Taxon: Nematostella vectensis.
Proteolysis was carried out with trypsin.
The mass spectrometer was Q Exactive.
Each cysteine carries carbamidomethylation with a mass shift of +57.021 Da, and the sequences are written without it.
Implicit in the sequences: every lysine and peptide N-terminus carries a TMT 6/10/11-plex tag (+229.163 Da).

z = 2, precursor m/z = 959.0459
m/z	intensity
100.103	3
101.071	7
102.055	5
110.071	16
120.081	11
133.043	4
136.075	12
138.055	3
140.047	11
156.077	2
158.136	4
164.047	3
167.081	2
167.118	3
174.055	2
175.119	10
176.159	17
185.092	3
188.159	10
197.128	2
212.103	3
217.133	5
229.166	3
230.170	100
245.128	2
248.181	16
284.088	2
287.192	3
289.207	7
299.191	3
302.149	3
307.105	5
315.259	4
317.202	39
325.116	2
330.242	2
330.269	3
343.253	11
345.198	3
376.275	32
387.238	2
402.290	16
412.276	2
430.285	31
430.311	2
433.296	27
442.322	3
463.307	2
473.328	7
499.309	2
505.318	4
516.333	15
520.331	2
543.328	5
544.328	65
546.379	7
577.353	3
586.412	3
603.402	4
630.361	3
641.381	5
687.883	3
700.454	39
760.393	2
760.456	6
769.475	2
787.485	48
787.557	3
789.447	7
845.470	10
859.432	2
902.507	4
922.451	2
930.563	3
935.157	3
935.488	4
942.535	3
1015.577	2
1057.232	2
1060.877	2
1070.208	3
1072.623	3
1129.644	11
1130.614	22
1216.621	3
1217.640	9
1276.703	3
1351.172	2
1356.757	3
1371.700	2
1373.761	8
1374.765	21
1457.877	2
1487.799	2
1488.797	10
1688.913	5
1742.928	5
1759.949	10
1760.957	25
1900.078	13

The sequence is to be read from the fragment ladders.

Precursor: m/z 959.0459; charge: 2+; neutral mass: 1916.077 Da.

The y series is read from the C-terminus and starts from water plus a proton (19.018):
y1 376.275: +357.257 = K(+229.16)
y2 433.296: +57.021 = G
y3 546.379: +113.083 = L/I
y4 603.402: +57.023 = G
y5 700.454: +97.052 = P
y6 787.485: +87.031 = S
y7 902.507: +115.022 = D
y9 1072.623: +170.116 = possibly A + V, or G + L/I (order not shown)
y10 1129.644: +57.021 = G
y11 1276.703: +147.059 = F
y12 1373.761: +97.058 = P
y13 1487.799: +114.038 = N
Subtracting the last y ion from MH+: 429.29 = possibly L/I + S, or T + V, after taking off the terminal +229.16 (order not shown)

b-ion ladder, read starting at the N-terminus, from a single proton (1.007):
b1 317.202: +316.195 = S with the terminal +229.16
b2 430.285: +113.083 = L/I
b3 544.328: +114.043 = N
b4 641.381: +97.053 = P
b6 845.470: +204.089 = possibly F + G (order not shown)
b8 1015.577: +170.107 = possibly A + V, or G + L/I (order not shown)
b10 1217.640: +202.063 = possibly A + M, or D + S (order not shown)
b12 1371.700: +154.060 = possibly G + P (order not shown)
Interval from the last b ion to the full peptide (MH+ less H2O): 527.37 = a gap (residues unknown)

These singly charged ions give only part of the sequence: SLNPFG{170.107}DSPGLGK. Read L as L or I.

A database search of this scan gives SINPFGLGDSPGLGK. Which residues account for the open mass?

170.107 Da is LG, whose residues add up to 170.106.
Peptide mass: 1916.077 Da (calculated).

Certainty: 99%
Fragment assignments:
120.081,immonium F
167.081,int SP-18
185.092,int SP
212.103,int NP
217.133,int PF-28
230.170,tag ion
245.128,int PF
289.207,a1
302.149,int PFG
317.202,b1
376.275,y1
402.290,a2
412.276,b2-18
430.285,b2
433.296,y2
516.333,a3
544.328,b3
546.379,y3
603.402,y4
641.381,b4
700.454,y5
769.475,y6-18
787.485,y6
845.470,b6
902.507,y7
1015.577,b8
1072.623,y9
1129.644,y10
1217.640,b10
1276.703,y11
1371.700,b12
1373.761,y12
1487.799,y13